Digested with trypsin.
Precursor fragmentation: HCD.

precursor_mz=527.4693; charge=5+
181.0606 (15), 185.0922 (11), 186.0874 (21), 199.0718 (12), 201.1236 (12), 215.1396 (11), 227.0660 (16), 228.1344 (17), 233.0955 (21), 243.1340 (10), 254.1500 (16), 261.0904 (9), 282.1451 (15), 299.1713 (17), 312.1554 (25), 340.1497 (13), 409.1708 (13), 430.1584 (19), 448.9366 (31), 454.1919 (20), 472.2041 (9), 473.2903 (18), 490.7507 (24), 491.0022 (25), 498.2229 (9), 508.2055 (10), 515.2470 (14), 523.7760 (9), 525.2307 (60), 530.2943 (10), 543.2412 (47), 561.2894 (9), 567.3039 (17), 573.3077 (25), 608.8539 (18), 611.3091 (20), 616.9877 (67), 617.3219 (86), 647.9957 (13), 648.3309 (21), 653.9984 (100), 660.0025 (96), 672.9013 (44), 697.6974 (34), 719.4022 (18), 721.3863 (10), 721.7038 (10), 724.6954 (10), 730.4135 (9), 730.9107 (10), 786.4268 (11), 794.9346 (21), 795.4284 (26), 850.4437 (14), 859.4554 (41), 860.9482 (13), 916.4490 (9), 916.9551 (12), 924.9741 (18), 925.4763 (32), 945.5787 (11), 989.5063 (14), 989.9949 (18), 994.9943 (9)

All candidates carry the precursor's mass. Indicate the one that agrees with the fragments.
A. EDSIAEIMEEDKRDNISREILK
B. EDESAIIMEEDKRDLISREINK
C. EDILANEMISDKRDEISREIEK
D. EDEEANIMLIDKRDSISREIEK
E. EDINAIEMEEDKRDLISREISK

Best fit: E

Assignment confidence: 0.99
Fragment assignments:
  660.0025 y_16 3+
  617.3219 y_15 3+ 13C
  616.9877 y_15 3+
  525.2307 b_5-H2O
  543.2412 b_5
  672.9013 y_11 2+
  859.4554 y_14 2+
  697.6974 y_17 3+
  925.4763 y_15 2+ 13C
  448.9366 y_11 3+
  573.3077 y_14 3+
  794.9346 y_13 2+
  233.0955 internal EM-CO
  186.0874 internal NA
  454.1919 b_4-H2O
  719.4022 y_6
  924.9741 y_15 2+
  608.8539 y_10 2+
  473.2903 y_8 2+
  299.1713 internal INA
  228.1344 internal IN
  227.0660 b_2-H2O
  989.5063 y_16 2+
  515.2470 a_5
  340.1497 b_3-H2O
  201.1236 internal IS
  786.4268 y_13-NH3 2+
  945.5787 y_8
  215.1396 internal IE-CO
  243.1340 internal IE
  530.2943 y_13 3+
  730.9107 y_12 2+ 13C
  261.0904 internal EM
  730.4135 y_12 2+
  472.2041 b_4